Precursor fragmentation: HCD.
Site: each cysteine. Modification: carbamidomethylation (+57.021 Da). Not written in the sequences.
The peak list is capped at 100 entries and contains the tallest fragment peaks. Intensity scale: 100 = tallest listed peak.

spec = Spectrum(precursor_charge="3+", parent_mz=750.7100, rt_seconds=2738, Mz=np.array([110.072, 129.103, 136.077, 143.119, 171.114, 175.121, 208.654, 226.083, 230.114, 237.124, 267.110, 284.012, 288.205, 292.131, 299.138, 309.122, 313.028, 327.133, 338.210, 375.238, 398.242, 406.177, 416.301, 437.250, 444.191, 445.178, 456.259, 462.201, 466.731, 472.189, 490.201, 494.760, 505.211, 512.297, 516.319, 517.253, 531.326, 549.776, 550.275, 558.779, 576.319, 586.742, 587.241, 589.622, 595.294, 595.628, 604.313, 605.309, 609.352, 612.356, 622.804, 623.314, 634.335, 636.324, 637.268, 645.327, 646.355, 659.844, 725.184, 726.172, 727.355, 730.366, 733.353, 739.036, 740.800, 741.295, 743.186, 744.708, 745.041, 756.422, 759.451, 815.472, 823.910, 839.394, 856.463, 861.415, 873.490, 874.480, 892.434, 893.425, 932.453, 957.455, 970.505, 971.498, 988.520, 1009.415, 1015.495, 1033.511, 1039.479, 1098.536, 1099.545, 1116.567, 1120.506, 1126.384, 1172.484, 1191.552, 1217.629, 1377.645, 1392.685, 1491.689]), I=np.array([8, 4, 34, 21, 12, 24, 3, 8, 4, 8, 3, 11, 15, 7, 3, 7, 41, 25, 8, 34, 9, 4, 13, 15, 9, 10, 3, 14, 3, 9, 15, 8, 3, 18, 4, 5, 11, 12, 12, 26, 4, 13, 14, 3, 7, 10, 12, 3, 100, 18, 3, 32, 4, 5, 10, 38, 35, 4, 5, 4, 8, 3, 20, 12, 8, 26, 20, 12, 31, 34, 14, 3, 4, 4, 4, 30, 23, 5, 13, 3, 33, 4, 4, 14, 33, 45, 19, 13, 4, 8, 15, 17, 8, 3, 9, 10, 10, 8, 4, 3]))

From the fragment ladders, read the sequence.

The neutral mass of the precursor (m/z 750.7100, 3+) is 2249.108 Da.

y ladder, starting at 19.018 for water plus a proton, read from the C-terminus:
y1 175.121: +156.103 = R
y2 288.205: +113.084 = L/I
y3 416.301: +128.096 = K
y4 531.326: +115.025 = D
y5 646.355: +115.029 = D
y6 759.451: +113.096 = L/I
y7 873.490: +114.039 = N
y8 988.520: +115.030 = D
y9 1116.567: +128.047 = Q
y10 1217.629: +101.062 = T
Remainder from the last y ion to MH+: 1032.49 = residues not identified by this step

Series: b; read from: N-terminus; start: a proton (1.007):
b 338.210: +337.203 = residues not identified by this step
b 604.313: +266.103 = possibly E + H (order not shown)
b 733.353: +129.040 = E
b 861.415: +128.062 = Q
b 932.453: +71.038 = A
b 1033.511: +101.058 = T
b 1377.645: +344.134 = residues not identified by this step
b 1491.689: +114.044 = N

Sequence with mass gaps: {337.203}{266.103}EQATTQDNLDDKLR. L = Leu or Ile.

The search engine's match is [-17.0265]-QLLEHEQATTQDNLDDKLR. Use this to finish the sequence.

Gap 337.203 -> [-17.0265]-QLL (337.200)
Gap 266.103 -> EH (266.102)
Calculated mass 2249.092 Da; observed 2249.108 Da.

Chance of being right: 99%
What each peak is: 110.072 = H immonium, 175.121 = y1, 208.654 = y3(2+), 230.114 = int(TQ), 267.110 = int(EH), 288.205 = y2, 338.210 = b3, 416.301 = y3, 437.250 = y7(2+), 466.731 = b8(2+), 494.760 = y8(2+), 517.253 = b9(2+), 531.326 = y4, 549.776 = y9-18(2+), 550.275 = y9-17(2+), 558.779 = y9(2+), 576.319 = a5, 604.313 = b5, 622.804 = b11-18(2+), 646.355 = y5, 659.844 = y11(2+), 733.353 = b6, 744.708 = precursor-18(3+), 745.041 = precursor-17(3+), 759.451 = y6, 823.910 = y14(2+), 856.463 = y7-17, 861.415 = b7, 873.490 = y7, 892.434 = y15(2+), 932.453 = b8, 970.505 = y8-18, 971.498 = y8-17, 988.520 = y8, 1015.495 = b9-18, 1033.511 = b9, 1098.536 = y9-18, 1099.545 = y9-17, 1116.567 = y9, 1217.629 = y10, 1377.645 = b12, 1491.689 = b13